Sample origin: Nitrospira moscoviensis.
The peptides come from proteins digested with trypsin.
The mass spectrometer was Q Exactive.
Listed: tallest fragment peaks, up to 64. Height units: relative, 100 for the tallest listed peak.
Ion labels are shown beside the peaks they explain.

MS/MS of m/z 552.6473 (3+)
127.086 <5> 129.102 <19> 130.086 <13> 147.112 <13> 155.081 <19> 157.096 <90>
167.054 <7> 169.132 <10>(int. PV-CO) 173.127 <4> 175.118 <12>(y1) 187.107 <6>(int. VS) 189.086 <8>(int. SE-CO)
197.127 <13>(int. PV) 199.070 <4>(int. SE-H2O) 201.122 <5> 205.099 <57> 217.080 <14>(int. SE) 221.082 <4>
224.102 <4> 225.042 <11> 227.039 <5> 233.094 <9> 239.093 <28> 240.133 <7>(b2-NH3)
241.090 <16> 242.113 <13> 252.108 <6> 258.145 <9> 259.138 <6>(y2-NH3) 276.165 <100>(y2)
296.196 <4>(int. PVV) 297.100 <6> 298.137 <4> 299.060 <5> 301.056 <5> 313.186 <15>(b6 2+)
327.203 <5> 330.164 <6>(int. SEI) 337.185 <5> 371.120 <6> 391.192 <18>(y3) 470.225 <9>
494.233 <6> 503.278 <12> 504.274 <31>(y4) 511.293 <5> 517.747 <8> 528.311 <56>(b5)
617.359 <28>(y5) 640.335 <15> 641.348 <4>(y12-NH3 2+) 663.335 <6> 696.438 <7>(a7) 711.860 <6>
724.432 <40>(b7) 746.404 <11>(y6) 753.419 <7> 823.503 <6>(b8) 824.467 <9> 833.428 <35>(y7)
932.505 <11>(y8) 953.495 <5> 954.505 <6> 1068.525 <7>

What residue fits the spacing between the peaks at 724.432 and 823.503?
Peak-to-peak difference 99.071; matches valine (V), residue mass 99.068.

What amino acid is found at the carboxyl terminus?
Arginine (R).

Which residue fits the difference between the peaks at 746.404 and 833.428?
Spacing 87.024 -> serine (S), residue mass 87.032.

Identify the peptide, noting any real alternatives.
KQTGLPVVSEILDTR [confident, 99%]
Probable second peptide in the scan: TMPGSLDEALHNLEK, charge 3, m/z 552.27; its peaks: 147.11 -> y1, 233.09 -> b2, 503.28 -> y4, 640.34 -> y5, 753.42 -> y6, 953.50 -> y8, 1068.53 -> y9